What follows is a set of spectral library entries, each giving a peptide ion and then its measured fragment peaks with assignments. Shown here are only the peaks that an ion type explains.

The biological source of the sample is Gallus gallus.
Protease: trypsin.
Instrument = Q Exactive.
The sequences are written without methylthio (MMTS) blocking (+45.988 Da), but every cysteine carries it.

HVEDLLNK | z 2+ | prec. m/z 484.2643
110.072[100] [H immonium]
237.135[37] [b2]
261.156[30] [y2]
348.166[6] [b3-H2O]
358.161[8] [int. EDL]
366.182[11] [b3]
481.204[32] [b4]
566.294[14] [a5]
594.289[31] [b5]
707.371[10] [b6]
830.460[7] [y7]
Probability correct: 99%

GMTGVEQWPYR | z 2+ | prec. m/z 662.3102
104.053[9] [M immonium]
136.076[13] [Y immonium]
161.074[35] [a2]
175.118[24] [y1]
189.071[31] [b2]
272.107[5] [b3-H2O]
290.117[10] [b3]
329.128[17] [b4-H2O]
347.140[5] [b4]
418.207[24] [y3-NH3]
435.235[65] [y3]
621.314[43] [y4]
732.346[9] [y5-NH3]
749.373[40] [y5]
860.403[10] [y6-H2O]
878.416[100] [y6]
977.483[23] [y7]
1034.506[62] [y8]
1135.549[42] [y9]
Probability correct: 99%

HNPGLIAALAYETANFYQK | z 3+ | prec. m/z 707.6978
110.072[38] [H immonium]
120.081[44] [F immonium]
136.076[98] [Y immonium]
147.113[45] [y1]
252.109[34] [b2]
256.164[66] [int. IAA]
352.198[57] [b7++]
355.234[36] [int. GLIA]
387.717[35] [b8++]
438.236[22] [y3]
444.261[21] [b9++]
519.269[27] [b5]
585.308[32] [y4]
632.350[31] [b6]
699.346[20] [y5]
703.390[39] [b7]
774.425[100] [b8]
871.431[44] [y7]
887.501[17] [b9]
958.546[37] [b10]
1163.538[35] [y9]
1234.572[25] [y10]
Probability correct: 99%